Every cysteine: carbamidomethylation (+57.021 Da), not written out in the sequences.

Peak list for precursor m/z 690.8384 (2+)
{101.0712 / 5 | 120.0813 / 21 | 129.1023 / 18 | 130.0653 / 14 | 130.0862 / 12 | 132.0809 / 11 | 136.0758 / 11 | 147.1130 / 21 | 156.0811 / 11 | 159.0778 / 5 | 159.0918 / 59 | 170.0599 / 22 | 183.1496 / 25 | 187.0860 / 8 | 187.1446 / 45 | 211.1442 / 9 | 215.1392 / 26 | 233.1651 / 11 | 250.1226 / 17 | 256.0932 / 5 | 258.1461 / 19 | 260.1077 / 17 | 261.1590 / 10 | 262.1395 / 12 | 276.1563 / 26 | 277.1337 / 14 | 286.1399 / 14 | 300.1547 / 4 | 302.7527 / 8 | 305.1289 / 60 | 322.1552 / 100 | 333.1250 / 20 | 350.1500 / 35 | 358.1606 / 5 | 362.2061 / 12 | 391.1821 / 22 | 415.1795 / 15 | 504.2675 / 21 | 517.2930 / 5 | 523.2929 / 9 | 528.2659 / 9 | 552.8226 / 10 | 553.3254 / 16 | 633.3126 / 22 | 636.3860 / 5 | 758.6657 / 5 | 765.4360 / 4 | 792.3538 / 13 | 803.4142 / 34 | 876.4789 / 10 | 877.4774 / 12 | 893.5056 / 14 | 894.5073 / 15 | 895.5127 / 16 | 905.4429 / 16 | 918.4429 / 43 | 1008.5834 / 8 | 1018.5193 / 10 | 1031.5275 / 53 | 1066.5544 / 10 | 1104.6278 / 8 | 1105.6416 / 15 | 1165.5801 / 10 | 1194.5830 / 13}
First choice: WYIDGIEIDEK - firm, 99%
Elemental formula: C64H93N13O21
Precursor mass error: +1.0 ppm
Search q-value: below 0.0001
Precursor neutral mass: 1379.662 Da
Order not shown by the fragments: G5-I6
Matched peaks:
147.1130,y1
276.1563,y2
391.1821,y3
504.2675,y4
633.3126,y5
803.4142,y7
918.4429,y8
1031.5275,y9
1194.5830,y10
350.1500,b2
129.1023,y1-H2O
130.0862,y1-NH3
258.1461,y2-H2O
322.1552,a2
286.1399,int. IDG
300.1547,int. GIE
358.1606,int. EID
415.1795,int. DGIE
136.0758,Y immonium
159.0918,W immonium

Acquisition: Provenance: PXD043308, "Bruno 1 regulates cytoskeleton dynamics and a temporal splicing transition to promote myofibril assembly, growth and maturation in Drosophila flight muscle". The sample was taken from Drosophila melanogaster. Experimental condition: material: flight muscle. The enzyme used for digestion was trypsin. The spectra come from Q Exactive HF, and fragmentation was by HCD.